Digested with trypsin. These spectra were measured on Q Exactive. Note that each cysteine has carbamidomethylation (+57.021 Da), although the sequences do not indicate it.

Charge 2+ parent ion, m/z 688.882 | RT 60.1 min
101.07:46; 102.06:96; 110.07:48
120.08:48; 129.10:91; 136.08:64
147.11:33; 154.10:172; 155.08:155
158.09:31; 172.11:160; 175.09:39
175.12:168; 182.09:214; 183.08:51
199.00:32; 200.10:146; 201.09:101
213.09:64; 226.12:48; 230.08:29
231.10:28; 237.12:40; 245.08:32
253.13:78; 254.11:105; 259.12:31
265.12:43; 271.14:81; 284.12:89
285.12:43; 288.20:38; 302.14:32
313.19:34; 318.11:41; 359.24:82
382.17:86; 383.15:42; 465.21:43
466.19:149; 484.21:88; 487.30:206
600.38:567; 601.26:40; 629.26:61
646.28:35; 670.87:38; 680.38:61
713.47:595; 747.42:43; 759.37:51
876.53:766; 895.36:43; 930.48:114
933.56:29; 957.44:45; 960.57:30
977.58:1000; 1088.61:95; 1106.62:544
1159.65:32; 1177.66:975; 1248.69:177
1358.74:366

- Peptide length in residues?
  12 residues in total.

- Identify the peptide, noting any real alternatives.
  QAAETYILQALR (0.99)

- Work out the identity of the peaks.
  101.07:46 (a1); 102.06:96 (imm. E); 110.07:48 (unknown)
120.08:48 (unknown); 129.10:91 (unknown); 136.08:64 (imm. Y)
147.11:33 (unknown); 154.10:172 (unknown); 155.08:155 (unknown)
158.09:31 (y1-NH3); 172.11:160 (a2); 175.09:39 (unknown)
175.12:168 (y1); 182.09:214 (b2-H2O); 183.08:51 (b2-NH3)
199.00:32 (unknown); 200.10:146 (b2); 201.09:101 (int AE)
213.09:64 (int ET-H2O); 226.12:48 (unknown); 230.08:29 (unknown)
231.10:28 (int ET); 237.12:40 (int TY-CO); 245.08:32 (unknown)
253.13:78 (b3-H2O); 254.11:105 (b3-NH3); 259.12:31 (unknown)
265.12:43 (int TY); 271.14:81 (b3); 284.12:89 (int AET-H2O)
285.12:43 (unknown); 288.20:38 (y2); 302.14:32 (int AET)
313.19:34 (int LQA); 318.11:41 (unknown); 359.24:82 (y3)
382.17:86 (b4-H2O); 383.15:42 (b4-NH3); 465.21:43 (unknown)
466.19:149 (unknown); 484.21:88 (b5-NH3); 487.30:206 (y4)
600.38:567 (y5); 601.26:40 (unknown); 629.26:61 (unknown)
646.28:35 (b6-H2O); 670.87:38 (unknown); 680.38:61 (unknown)
713.47:595 (y6); 747.42:43 (unknown); 759.37:51 (b7-H2O)
876.53:766 (y7); 895.36:43 (unknown); 930.48:114 (unknown)
933.56:29 (unknown); 957.44:45 (unknown); 960.57:30 (unknown)
977.58:1000 (y8); 1088.61:95 (y9-H2O); 1106.62:544 (y9)
1159.65:32 (y10-H2O); 1177.66:975 (y10); 1248.69:177 (y11)
1358.74:366 (unknown)

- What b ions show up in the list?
  b2 and b3.

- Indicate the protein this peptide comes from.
  Tetratricopeptide repeat protein (FUT82_15070, A0A0B7GWD4, Treponema phagedenis), residues 189 to 200.